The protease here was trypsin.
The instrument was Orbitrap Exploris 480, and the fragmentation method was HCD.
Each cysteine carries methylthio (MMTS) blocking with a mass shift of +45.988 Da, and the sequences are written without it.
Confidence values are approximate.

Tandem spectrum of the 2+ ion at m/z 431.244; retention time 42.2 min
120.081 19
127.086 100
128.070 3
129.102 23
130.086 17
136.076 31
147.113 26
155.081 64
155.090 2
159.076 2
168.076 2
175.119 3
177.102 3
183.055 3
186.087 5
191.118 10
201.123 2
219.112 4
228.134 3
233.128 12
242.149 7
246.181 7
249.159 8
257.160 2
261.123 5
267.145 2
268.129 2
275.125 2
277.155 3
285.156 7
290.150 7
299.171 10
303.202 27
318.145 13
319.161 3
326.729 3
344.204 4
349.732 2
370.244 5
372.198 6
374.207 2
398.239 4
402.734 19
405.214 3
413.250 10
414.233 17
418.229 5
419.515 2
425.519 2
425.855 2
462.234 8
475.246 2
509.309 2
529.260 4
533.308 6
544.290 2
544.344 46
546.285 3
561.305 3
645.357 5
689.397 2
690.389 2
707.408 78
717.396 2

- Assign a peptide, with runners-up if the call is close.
  GPYLQGVK
Match confidence: almost certain, 99%

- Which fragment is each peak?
  127.086 [a_2], 707.408 [y_6], 155.081 [b_2], 544.344 [y_5], 136.076 [imm(Y)], 303.202 [y_3], 147.113 [y_1], 129.102 [y_1-H2O], 402.734 [y_7²⁺], 414.233 [y_4-NH3], 130.086 [y_1-NH3], 318.145 [b_3], 233.128 [internal PY-CO], 413.250 [y_4-H2O], 299.171 [internal LQG], 462.234 [internal YLQG], 249.159 [internal YL-CO], 285.156 [internal QGV], 246.181 [y_2], 290.150 [a_3], 242.149 [internal LQ], 186.087 [internal QG], 261.123 [internal PY], 398.239 [internal LQGV], 405.214 [internal YLQ], 277.155 [internal YL], 374.207 [internal PYL]
Probably mixed in: AFVQVGDK (2+, m/z 432.23): 219.112 [b_2], 319.161 [y_3], 418.229 [y_4], 546.285 [y_5], 645.357 [y_6]